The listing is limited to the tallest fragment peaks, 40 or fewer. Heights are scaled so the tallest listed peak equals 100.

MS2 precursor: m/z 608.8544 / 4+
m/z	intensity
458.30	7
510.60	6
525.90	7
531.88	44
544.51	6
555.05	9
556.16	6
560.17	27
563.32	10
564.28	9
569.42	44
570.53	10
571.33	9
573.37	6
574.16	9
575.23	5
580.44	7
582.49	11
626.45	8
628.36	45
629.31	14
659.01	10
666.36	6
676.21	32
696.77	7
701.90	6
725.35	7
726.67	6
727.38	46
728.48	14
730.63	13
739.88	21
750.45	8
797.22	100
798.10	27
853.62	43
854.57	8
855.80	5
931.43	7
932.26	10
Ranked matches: {"LGNVR(+10)PLLHGSPVQNIVGILC(cam)R(+10)": "90%"}
Modifications: a heavy SILAC label on R5, carbamidomethylation on C21 and a heavy SILAC label on R22
Precursor error: +5.6 ppm
Bond coverage: 7 of 21
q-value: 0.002
Protein: Protein mono-ADP-ribosyltransferase PARP4 (PARP4, Q9UKK3)
Location: 430-451
Organism: Homo sapiens
Observed mass: 2431.388 Da
Fragment assignments:
458.30	7	y(3)
510.60	6	none
525.90	7	none
531.88	44	b(15)(3+)
544.51	6	none
555.05	9	none
556.16	6	none
560.17	27	none
563.32	10	none
564.28	9	none
569.42	44	none
570.53	10	none
571.33	9	none
573.37	6	none
574.16	9	none
575.23	5	none
580.44	7	none
582.49	11	none
626.45	8	b(12)(2+)
628.36	45	y(5)
629.31	14	y(5)+i
659.01	10	none
666.36	6	none
676.21	32	b(13)(2+)
696.77	7	none
701.90	6	none
725.35	7	none
726.67	6	none
727.38	46	y(6)
728.48	14	y(6)+i
730.63	13	none
739.88	21	b(14)(2+)
750.45	8	none
797.22	100	b(15)(2+)
798.10	27	none
853.62	43	b(16)(2+)
854.57	8	none
855.80	5	none
931.43	7	none
932.26	10	none

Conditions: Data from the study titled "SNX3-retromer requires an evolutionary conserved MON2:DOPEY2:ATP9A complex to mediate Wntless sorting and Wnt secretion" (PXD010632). Sample: Homo sapiens. Protease used: trypsin. Which instrument and fragmentation? LTQ Orbitrap Velos and CID. Low-resolution MS/MS; allow 0.5 m/z on fragment masses.